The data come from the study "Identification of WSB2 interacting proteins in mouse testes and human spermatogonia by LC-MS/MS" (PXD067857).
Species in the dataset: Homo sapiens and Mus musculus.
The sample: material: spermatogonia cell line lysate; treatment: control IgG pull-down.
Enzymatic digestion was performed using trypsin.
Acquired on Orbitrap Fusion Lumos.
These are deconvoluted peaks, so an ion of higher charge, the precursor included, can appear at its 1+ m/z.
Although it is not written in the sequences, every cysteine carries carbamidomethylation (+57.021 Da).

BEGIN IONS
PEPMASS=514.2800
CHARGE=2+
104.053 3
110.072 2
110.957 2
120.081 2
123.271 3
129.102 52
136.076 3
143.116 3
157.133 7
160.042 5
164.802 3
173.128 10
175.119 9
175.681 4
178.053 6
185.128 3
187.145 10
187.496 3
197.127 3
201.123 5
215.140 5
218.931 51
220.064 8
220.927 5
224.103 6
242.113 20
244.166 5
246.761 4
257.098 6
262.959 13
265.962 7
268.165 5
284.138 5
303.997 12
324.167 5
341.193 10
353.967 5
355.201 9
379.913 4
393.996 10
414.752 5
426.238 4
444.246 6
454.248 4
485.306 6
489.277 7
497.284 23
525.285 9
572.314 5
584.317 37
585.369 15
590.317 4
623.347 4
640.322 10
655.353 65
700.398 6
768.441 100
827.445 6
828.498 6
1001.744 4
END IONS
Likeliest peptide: ASTLASGVPS[Dehydrated]R
Confidence: 0.90
Mods: dehydration on S10
Formula: C43H74N14O15
Calculated mass: 1026.5458 Da
Intensity explained: 48%
Bond coverage: 6 of 10
Neutral mass: 1026.545 Da
Assignments:
157.133: internal LA-CO
175.119: y1
185.128: internal LA
187.145: internal TL-CO
197.127: internal VP
215.140: internal TL
242.113: b3-H2O
324.167: y3-NH3
341.193: y3
355.201: b4-H2O
426.238: b5-H2O
444.246: b5
497.284: y5
584.317: y6
655.353: y7
768.441: y8